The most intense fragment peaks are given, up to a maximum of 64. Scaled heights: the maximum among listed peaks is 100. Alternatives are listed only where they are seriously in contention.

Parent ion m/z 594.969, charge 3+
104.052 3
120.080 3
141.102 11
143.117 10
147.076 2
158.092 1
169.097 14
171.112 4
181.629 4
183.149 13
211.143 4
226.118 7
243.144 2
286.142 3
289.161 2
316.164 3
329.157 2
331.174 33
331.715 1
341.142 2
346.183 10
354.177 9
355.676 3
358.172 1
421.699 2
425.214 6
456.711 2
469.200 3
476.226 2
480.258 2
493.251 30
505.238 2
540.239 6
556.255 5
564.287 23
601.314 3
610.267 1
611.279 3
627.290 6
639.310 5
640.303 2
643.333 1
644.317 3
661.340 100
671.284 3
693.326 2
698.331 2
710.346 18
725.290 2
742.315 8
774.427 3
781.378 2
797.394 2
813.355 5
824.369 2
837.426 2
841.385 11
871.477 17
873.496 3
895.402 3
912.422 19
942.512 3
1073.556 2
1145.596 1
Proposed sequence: AVDPQQAMAPIPAFGGGR, probability 99%
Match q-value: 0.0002 | From protein: Small ribosomal subunit protein eS17z (RPS17A, P49205) | Residues: 119-136 | Precursor neutral mass: 1781.885 Da | Order taken from the database: A1-V2, P4-Q6, G16-R18
Ion assignments: imm. M = 104.05, imm. F = 120.08, internal AP-CO = 141.10, a2 = 143.12, y1-NH3 = 158.09, internal AP = 169.10, b2 = 171.11, internal PI-CO = 183.15, internal PI = 211.14, internal PQ = 226.12, b3 = 286.14, y3 = 289.16, internal PAF = 316.16, y4-NH3 = 329.16, y7++ = 331.17, y4 = 346.18, internal PQQ = 354.18, internal PQQA = 425.21, internal DPQQ = 469.20, y5-NH3 = 476.23, y5 = 493.25, internal PQQAM = 556.26, y6 = 564.29, internal PQQAMA = 627.29, b6 = 639.31, y7-NH3 = 644.32, y7 = 661.34, b7-NH3 = 693.33, b7 = 710.35, y8 = 774.43, b8 = 841.39, y9 = 871.48, b9-NH3 = 895.40, b9 = 912.42, y10 = 942.51, y11 = 1073.56

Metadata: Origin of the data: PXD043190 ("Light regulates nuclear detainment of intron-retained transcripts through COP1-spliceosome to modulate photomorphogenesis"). Organism of origin: Arabidopsis thaliana. Sample details: genotype: DCS2 overexpression (YFP tag); treatment: immunoprecipitation bait DCS2 (YFP tag). Proteins were subjected to digestion with trypsin. The fragmentation method was HCD, and the measurements were made on Orbitrap Fusion.